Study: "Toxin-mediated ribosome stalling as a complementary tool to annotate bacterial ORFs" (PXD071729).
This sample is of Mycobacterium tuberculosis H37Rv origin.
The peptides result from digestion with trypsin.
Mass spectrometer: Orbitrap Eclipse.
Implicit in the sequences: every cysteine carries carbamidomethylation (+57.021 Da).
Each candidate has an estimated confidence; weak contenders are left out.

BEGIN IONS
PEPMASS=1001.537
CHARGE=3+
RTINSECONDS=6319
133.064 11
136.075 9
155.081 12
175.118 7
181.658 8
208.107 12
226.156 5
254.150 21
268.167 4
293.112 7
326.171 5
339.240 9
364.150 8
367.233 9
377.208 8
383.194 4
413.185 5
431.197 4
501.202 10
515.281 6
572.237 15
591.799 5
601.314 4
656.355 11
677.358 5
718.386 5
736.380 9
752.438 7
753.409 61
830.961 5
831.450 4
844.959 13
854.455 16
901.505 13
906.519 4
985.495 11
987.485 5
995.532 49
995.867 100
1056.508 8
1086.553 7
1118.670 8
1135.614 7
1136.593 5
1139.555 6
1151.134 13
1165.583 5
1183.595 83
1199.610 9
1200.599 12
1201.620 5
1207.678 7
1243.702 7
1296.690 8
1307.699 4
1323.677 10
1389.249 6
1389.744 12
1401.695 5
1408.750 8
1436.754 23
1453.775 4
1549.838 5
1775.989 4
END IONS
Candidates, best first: {"QPYEALGGTRPGLIPGVIPTMTPPPGMVR": 0.99}
Mods: none | Elemental formula: C135H220N36O37S2 | Calculated monoisotopic mass: 3001.5882 Da | Explained intensity: 79% | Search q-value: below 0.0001 | Species: Mycobacterium tuberculosis | Observed mass: 3001.589 Da
Matched peaks: y1 at 175.118, y6 at 656.355, y7 at 753.409, y7 2+ at 377.208, y8 at 854.455, y9 at 985.495, y10 at 1086.553, y11 at 1183.595, y12 at 1296.690, y15 at 1549.838, y17 at 1775.989, y23 2+ at 1151.134, y24 2+ at 1207.678, y26 2+ at 1307.699, y27 2+ at 1389.249, b14 at 1453.775, y7-NH3 at 736.380, y11-H2O at 1165.583, b2-H2O at 208.107, b4-NH3 at 501.202, b5-NH3 at 572.237, b10-NH3 at 1056.508, b13-NH3 at 1323.677, b14-NH3 at 1436.754, b14-H2O 2+ at 718.386, b17-H2O 2+ at 844.959, b18-H2O 2+ at 901.505, prec-H2O 3+ at 995.532, prec-NH3 3+ at 995.867, int PG at 155.081, int PGV at 254.150, int PGL at 268.167, int YE at 293.112, int YEA at 364.150, int IPGV at 367.233, int PTMT at 431.197, imm. Y at 136.075, y27 2+ isotope at 1389.744